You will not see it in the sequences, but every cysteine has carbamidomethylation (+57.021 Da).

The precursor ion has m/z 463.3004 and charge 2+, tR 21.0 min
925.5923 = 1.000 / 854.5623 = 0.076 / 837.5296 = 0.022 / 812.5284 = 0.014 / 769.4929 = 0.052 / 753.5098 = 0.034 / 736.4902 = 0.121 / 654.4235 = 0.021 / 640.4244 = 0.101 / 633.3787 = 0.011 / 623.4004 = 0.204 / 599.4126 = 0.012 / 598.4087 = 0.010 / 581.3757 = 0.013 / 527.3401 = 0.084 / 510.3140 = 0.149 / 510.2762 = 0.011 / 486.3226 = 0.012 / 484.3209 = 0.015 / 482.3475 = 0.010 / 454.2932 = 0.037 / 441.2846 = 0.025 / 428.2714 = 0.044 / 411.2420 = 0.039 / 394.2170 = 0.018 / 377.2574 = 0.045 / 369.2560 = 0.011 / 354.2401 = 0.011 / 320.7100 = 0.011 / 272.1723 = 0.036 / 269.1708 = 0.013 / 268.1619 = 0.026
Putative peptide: ATLIVRPR, confident, 99%
Elemental formula: C41H76N14O10 | Share of listed intensity explained: 90% | Backbone bonds with an ion: 6 of 7 | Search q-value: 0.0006 | Observed mass: 924.586 Da | Order not shown by the fragments: P7-R8
Fragment annotation:
- b3-H2O, 268.1619
- y2, 272.1723
- y5++, 320.7100
- y6++, 377.2574
- y3-NH3, 411.2420
- y3, 428.2714
- parent-H2O++, 454.2932
- LIVR internal, 482.3475
- y4-NH3, 510.3140
- y4, 527.3401
- y5-NH3, 623.4004
- y5, 640.4244
- b6, 654.4235
- y6-NH3, 736.4902
- y6, 753.5098
- y7-NH3, 837.5296
- y7, 854.5623
- parent, 925.5923

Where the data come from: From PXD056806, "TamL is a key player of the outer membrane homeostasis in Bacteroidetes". The sample originates from Flavobacterium johnsoniae. Enzymatic digestion was performed using trypsin. MS instrument: timsTOF Pro.